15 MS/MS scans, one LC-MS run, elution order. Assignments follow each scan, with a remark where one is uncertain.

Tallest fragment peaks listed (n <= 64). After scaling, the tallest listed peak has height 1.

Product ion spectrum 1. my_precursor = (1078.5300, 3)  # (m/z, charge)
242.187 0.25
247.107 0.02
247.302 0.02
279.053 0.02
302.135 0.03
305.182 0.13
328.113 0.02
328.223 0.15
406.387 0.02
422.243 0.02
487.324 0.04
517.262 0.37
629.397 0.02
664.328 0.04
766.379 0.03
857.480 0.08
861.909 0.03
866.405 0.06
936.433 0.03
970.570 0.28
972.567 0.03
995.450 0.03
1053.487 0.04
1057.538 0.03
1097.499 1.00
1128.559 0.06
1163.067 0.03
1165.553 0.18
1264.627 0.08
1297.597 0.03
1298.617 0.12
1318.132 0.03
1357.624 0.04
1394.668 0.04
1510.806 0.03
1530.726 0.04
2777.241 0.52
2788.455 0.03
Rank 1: TLLKPDDVMDGVASM(ox)IHEVGIEAMFPDGTK isolated at M+1
Match probability: 0.60
Alternative assignments: TLLKPNDVM(ox)DGVASMIHEVGIEAMFPDGTK isolated at M+2, 0.15; TLLKPNDVMDGVASM(ox)IHEVGIEAMFPDGTK isolated at M+2, 0.10
Peak annotations (best match):
2777.241  y26
517.262  y5
242.187  internal LK
1165.553  y11
328.223  b3
305.182  y3
1264.627  y12
1128.559  b10
866.405  y8
664.328  y6
1530.726  y14
995.450  y9
328.113  internal PDD

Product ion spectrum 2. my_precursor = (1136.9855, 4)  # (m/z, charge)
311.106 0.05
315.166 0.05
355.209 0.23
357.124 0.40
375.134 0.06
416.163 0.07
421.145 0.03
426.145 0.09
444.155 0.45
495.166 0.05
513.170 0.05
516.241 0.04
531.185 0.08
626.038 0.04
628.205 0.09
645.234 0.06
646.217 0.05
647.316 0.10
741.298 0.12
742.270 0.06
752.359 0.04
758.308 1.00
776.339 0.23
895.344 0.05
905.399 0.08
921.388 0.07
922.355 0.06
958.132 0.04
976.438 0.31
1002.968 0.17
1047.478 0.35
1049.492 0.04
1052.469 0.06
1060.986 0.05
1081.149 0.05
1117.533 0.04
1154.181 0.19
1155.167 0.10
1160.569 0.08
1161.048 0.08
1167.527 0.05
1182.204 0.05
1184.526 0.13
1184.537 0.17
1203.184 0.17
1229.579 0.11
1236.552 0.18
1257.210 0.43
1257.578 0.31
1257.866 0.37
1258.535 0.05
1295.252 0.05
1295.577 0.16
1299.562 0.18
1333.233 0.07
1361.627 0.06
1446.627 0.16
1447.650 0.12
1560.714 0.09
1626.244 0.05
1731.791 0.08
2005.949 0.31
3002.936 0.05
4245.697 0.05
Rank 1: EMNSSNLYMSMSSWC(cam)YTHSLDGSGLFLFDHAAEEYEHAK
Match probability: 0.35
Alternative assignments: EMNSSNLYMSM(ox)SSWC(cam)YTHSLDGAGLFLFDHAAEEYEHAK, 0.35; EMNSSNLYM(ox)SMSSWC(cam)YTHSLDGAGLFLFDHAAEEYEHAK, 0.15
Peak annotations (best match):
758.308  b7-H2O
444.155  b4-H2O
1257.210  b33+++
357.124  b3-H2O
1047.478  y9
976.438  y8
355.209  y3
1299.562  y11
1184.537  y10
1446.627  y12
647.316  y5
905.399  y7
531.185  b5-H2O
921.388  b8-H2O
645.234  b6-H2O
922.355  b8-NH3
375.134  b3
646.217  b6-NH3
315.166  internal SNL

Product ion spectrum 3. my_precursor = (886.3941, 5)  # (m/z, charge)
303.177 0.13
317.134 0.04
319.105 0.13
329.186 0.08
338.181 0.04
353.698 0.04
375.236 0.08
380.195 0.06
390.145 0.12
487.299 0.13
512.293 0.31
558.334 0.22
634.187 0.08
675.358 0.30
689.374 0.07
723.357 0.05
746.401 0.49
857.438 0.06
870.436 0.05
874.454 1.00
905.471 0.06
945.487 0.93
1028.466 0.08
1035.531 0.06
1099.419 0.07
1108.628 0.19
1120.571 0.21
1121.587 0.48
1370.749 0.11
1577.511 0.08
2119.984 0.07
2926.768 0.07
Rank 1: MGNTN(deam)MIDSMIHDGLWDAFNDYHMGITADNVAQAYHISR isolated at M+2
Match probability: 0.20
Alternative assignments: MGN(deam)TNMIDSMIHDGLWDAFNDYHMGITADNVAQAYHISR isolated at M+2, 0.20; MGNTNMIDSMIHDGLWDAFN(deam)DYHMGITADNVAQAYHISR isolated at M+2, 0.15
Peak annotations (best match):
874.454  y7
945.487  y8
746.401  y6
512.293  y4
675.358  y5
375.236  y3
857.438  y7-NH3
723.357  y13++
338.181  y5++

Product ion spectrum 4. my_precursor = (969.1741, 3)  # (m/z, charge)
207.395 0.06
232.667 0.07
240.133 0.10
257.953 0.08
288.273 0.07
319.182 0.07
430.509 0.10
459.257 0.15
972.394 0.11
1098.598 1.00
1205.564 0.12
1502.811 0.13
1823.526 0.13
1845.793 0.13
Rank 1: NIAMHAAAMKPQVLDSKDFSLDFVKK isolated at M+1
Match probability: 0.50
Alternative assignments: N(deam)IAMHAAAMKPQVLDSKDFSLDFVKK, 0.10
Deamidation and a 13C precursor both add about 1 Da.
Peak annotations (best match):
1098.598  y9

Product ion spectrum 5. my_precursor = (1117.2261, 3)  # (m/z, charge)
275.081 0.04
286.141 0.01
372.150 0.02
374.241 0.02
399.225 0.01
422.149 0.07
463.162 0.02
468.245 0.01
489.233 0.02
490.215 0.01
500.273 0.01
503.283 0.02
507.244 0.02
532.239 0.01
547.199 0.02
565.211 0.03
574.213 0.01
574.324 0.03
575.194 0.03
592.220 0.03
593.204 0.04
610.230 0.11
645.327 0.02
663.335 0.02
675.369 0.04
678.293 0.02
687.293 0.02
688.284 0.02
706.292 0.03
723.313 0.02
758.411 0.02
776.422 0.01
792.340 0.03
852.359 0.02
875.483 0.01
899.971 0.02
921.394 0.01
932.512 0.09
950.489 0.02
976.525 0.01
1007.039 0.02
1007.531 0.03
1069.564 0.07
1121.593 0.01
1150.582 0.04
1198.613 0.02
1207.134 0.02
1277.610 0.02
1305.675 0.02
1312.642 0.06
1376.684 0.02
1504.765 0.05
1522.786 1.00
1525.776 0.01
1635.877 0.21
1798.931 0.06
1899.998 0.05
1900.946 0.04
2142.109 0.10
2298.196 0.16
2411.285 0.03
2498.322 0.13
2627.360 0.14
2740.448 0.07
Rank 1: STC(cam)NFLESLGVE(me)VTYLPINEHGSITAEQVK
Match probability: 0.75
Peak annotations:
1522.786  y14
1635.877  y15
2298.196  y21
2627.360  y24
2498.322  y23
610.230  b5
2142.109  y19
932.512  y9
1069.564  y10
2740.448  y25
422.149  internal C(cam)NF
1798.931  y16
1312.642  y12
1504.765  y14-H2O
1899.998  y17
593.204  b5-NH3
675.369  y6
275.081  internal C(cam)N
2411.285  y22
706.292  b6-NH3
592.220  b5-H2O
574.324  y5
463.162  b4
950.489  y17++
723.313  b6
507.244  internal E(me)VTY
503.283  y4
852.359  b7
1198.613  y11
1305.675  y24-NH3++
899.971  y16++
374.241  y3
399.225  internal GVE(me)V
875.483  y8

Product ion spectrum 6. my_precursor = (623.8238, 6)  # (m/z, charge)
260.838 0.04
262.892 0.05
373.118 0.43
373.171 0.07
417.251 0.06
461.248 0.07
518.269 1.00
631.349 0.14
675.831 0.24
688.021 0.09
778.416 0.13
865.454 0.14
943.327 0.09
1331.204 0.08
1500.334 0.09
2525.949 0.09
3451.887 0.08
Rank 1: APALRPTQTSYVAEIGSGVEVFLPC(cam)DLSFLGQASR isolated at M+1
Match probability: 0.60
Peak annotations:
518.269  y5
373.118  internal PC(cam)D
675.831  y12++
865.454  y8
631.349  y6
778.416  y7
373.171  internal SGVE
461.248  y4

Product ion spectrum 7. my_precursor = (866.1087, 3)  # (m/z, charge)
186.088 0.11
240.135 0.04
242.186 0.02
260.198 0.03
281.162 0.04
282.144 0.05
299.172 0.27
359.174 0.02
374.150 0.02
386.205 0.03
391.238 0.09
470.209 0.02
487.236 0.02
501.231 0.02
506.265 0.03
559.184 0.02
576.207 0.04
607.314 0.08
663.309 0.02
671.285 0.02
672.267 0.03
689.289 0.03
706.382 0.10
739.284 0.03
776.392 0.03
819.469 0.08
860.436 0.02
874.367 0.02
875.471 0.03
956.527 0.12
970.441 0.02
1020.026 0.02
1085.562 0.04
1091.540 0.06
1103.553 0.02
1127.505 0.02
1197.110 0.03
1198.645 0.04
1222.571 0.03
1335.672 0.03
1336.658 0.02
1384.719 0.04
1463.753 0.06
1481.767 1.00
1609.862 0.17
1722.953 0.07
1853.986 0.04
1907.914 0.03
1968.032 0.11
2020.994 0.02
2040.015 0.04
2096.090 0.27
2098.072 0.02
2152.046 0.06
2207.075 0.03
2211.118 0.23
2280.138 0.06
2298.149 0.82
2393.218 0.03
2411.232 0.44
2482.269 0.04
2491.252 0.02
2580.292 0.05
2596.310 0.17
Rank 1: NALSDGANMLKPGELEHLVTDMLK
Match probability: 0.75
Peak annotations:
1481.767  y13
2298.149  y21
2411.232  y22
2096.090  y19
299.172  b3
2211.118  y20
2596.310  p
1609.862  y14
956.527  y8
1968.032  y17
186.088  b2
706.382  y6
391.238  y3
607.314  y5
819.469  y7
1722.953  y15
1463.753  y13-H2O
2280.138  y21-H2O
282.144  b3-NH3
2482.269  y23
1085.562  y9
1853.986  y16
281.162  b3-H2O
1198.645  y10
1384.719  y12
2393.218  y22-H2O
386.205  b4
260.198  y2
1197.110  y22-H2O++
506.265  y4
860.436  p-NH3+++
359.174  internal NML
1103.553  b21++
242.186  y2-H2O
874.367  b9
374.150  internal GANM
501.231  b5
663.309  internal PGELEH

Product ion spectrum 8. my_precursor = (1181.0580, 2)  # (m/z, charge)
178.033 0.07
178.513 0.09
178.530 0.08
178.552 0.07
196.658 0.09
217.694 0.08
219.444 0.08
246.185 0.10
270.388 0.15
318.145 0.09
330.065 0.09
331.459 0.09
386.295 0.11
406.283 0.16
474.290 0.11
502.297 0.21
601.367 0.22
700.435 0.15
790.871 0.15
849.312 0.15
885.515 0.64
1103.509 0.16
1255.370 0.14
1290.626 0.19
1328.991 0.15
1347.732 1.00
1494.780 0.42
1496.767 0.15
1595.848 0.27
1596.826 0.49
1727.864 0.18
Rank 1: EEDGGFMTFGYELGQVVQQVK
Match probability: 0.90
Peak annotations:
1347.732  y12
885.515  y8
1494.780  y13
1595.848  y14
601.367  y5
502.297  y4
700.435  y6
849.312  b8-H2O
246.185  y2

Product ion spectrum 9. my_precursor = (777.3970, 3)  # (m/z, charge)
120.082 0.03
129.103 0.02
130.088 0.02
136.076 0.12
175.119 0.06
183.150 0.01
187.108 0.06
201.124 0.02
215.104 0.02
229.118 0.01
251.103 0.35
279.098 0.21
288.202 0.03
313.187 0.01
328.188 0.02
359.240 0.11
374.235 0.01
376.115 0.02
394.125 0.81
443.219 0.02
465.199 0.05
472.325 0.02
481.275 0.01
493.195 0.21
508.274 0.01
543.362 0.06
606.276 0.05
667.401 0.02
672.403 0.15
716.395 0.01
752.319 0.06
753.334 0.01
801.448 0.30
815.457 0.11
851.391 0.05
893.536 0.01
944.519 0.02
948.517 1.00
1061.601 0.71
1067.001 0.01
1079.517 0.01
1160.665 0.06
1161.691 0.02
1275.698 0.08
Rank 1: LSELDENPINDKMDGVSLLAR isolated at M+1
Match probability: 0.65
Peak annotations:
359.240  y3
175.119  y1
201.124  b2
472.325  y4

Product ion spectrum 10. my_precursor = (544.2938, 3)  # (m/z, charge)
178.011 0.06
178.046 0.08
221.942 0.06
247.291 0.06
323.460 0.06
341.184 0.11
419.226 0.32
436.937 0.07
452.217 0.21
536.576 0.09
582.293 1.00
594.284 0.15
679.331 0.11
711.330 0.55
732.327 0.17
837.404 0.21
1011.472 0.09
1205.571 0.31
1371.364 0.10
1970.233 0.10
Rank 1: AKVIYASSAGVYGNTK isolated at M+2
Match probability: 0.60
Peak annotations:
582.293  y5
419.226  y4
341.184  y6++

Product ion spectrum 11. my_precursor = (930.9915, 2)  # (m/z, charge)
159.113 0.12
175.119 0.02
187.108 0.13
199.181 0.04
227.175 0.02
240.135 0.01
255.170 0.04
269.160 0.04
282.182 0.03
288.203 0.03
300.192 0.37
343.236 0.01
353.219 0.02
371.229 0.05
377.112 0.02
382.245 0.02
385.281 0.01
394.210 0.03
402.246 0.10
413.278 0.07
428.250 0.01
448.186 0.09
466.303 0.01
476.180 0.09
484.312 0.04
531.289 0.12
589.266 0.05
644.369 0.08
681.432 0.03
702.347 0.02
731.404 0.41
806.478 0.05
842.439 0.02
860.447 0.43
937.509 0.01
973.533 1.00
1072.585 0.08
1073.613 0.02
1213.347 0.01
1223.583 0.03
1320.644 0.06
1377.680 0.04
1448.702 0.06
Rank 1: SVLIAGPC(triox)VIESLENLR
Match probability: 0.90
Peak annotations:
973.533  y8
860.447  y7
731.404  y6
300.192  b3
187.108  b2
531.289  y4
159.113  a2
402.246  y3
644.369  y5
413.278  b4
1448.702  y13
1320.644  y11
199.181  internal LI-CO
1377.680  y12
484.312  b5
288.203  y2
1223.583  y10
282.182  b3-H2O
842.439  y7-H2O
175.119  y1
227.175  internal LI
377.112  internal AGPC(triox)
385.281  a4
466.303  b5-H2O

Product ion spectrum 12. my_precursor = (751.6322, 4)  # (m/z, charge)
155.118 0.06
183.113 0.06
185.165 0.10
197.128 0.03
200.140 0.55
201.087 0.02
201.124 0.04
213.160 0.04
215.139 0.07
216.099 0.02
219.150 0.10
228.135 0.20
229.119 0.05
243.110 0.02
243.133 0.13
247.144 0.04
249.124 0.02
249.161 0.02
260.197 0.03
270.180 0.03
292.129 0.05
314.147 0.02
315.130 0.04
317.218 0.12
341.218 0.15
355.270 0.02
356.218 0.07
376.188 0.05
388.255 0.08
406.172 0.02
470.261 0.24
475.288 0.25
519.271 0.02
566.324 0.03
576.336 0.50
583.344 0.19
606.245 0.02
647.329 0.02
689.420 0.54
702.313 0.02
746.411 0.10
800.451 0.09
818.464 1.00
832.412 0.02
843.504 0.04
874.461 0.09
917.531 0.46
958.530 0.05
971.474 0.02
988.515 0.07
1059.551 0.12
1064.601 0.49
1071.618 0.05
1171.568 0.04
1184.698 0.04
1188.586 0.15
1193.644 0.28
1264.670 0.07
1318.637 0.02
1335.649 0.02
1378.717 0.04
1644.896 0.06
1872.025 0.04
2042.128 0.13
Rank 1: M(ox)GYQGAKNILELYQNAEFVEITSAGLK
Match probability: 0.90
Peak annotations:
818.464  y8
200.140  internal AK
689.420  y7
576.336  y6
1064.601  y10
917.531  y9
1193.644  y11
475.288  y5
470.261  internal NILE
228.135  internal NI
341.218  internal NIL
243.133  internal LE
317.218  y3
219.150  internal FV-CO
800.451  y8-H2O
388.255  y4
356.218  internal ILE
1264.670  y12
215.139  internal IT
292.129  internal YQ
376.188  internal EFV
229.119  internal VE
201.124  internal VE-CO
247.144  internal FV
315.130  internal NAE
1378.717  y13
197.128  internal IT-H2O
260.197  y2
243.110  internal QN
201.087  internal AE
314.147  internal QNA
216.099  internal SAG
406.172  internal YQN
1335.649  b24-NH3++

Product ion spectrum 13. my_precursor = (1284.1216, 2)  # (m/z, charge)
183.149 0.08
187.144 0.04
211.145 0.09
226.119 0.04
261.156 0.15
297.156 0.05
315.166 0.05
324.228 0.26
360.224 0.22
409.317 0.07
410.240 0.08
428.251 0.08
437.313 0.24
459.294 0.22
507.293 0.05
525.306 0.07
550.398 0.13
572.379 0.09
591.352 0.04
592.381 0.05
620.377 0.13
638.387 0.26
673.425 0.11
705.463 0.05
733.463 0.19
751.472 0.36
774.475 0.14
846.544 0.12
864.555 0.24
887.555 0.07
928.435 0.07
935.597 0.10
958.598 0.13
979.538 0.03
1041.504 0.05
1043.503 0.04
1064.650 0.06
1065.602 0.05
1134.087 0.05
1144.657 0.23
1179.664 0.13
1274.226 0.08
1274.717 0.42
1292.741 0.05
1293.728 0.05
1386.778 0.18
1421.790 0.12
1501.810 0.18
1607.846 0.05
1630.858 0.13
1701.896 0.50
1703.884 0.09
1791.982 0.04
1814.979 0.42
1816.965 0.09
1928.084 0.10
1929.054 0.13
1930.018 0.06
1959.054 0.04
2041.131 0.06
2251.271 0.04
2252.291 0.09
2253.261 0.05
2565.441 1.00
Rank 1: DALNGIMDYLQESVGTHMPSIFK isolated at M+1
Match probability: 0.60
Peak annotations:
591.352  y5

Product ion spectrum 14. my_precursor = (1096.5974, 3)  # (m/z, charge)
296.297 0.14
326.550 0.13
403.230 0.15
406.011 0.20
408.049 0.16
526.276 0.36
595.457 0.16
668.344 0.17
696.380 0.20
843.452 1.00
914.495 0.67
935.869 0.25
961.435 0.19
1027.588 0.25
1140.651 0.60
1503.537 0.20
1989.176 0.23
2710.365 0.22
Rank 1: ISQDGN(deam)LTSMLRFMVAGVLILLAFVAFFGR
Match probability: 0.30
Alternative assignments: ISQDGNLTSMLRFMVAGVLILLAFVAFFGR isolated at M+1, 0.25; ISQ(deam)DGNLTSMLRFMVAGVLILLAFVAFFGR, 0.05
Deamidation and a 13C precursor both add about 1 Da.
Peak annotations (best match):
843.452  y7
914.495  y8
1140.651  y10
526.276  y4
1027.588  y9
696.380  y6

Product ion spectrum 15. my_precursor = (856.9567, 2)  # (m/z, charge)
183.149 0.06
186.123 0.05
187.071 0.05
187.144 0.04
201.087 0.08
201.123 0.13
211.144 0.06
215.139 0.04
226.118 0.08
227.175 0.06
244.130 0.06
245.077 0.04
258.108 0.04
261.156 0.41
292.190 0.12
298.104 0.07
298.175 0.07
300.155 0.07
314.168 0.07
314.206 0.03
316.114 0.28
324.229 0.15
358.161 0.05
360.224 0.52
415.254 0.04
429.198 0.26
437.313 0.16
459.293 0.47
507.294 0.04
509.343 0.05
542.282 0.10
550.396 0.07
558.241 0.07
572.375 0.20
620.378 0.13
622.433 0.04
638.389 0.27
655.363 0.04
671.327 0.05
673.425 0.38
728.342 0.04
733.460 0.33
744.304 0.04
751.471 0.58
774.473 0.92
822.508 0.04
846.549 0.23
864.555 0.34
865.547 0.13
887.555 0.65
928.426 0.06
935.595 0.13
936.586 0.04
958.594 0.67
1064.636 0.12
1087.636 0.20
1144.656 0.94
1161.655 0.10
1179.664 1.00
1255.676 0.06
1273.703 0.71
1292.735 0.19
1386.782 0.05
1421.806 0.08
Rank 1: no confident match

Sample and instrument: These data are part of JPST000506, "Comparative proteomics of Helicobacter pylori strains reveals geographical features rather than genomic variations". Recorded for this sample: organism: Helicobacter pylori. Proteolysis: trypsin.